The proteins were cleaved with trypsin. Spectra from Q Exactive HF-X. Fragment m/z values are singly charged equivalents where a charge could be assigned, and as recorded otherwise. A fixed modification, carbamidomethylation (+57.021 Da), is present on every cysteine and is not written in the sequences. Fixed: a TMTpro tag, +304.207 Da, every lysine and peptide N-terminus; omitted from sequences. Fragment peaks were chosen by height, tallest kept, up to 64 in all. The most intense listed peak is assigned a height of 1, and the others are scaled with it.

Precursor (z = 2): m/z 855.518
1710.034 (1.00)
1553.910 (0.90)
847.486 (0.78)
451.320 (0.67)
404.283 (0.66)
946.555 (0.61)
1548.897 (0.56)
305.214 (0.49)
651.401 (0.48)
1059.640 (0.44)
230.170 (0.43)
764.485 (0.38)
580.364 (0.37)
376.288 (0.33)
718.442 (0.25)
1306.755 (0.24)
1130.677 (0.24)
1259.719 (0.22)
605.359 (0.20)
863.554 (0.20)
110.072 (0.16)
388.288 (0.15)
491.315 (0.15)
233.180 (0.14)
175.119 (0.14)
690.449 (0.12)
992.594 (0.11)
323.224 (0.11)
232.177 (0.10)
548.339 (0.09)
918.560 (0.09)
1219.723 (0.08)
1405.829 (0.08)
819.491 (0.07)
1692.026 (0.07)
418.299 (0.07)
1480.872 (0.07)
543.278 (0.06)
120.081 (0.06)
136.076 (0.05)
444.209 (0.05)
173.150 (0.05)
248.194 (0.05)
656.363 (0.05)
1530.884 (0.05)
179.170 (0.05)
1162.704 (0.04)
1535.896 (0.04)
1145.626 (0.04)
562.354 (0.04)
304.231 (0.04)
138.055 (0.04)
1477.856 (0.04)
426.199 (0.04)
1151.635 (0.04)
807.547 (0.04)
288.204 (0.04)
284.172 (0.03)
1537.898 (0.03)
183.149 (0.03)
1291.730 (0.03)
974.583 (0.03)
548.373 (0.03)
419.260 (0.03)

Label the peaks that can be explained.
y1 +K at 451.320, y2 +E at 580.364, y3 +A at 651.401, y4 +L at 764.485, y5 +V at 863.554, y6 +E at 992.594, y8 +GL at 1162.704, y9 +G at 1219.723, y10 +S at 1306.755, b1 +V at 404.283, b2 +S at 491.315, b3 +G at 548.339, b4 +G at 605.359, b5 +L at 718.442, b6 +E at 847.486, b7 +V at 946.555, b8 +L at 1059.640, b9 +A at 1130.677, b10 +E at 1259.719, y2-H2O at 562.354, y6-H2O at 974.583, a1 at 376.288, a5 at 690.449, a6 at 819.491, a7 at 918.560, precursor at 1710.034, whole tag at 305.214

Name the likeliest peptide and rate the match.
1. VSGGLEVLAEK [near certain]

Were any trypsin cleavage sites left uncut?
The peptide contains none.

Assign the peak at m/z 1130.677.
The peak at m/z 1130.677 comes from b9, that is, the first 9 residues (VSGGLEVLA), charge 1+.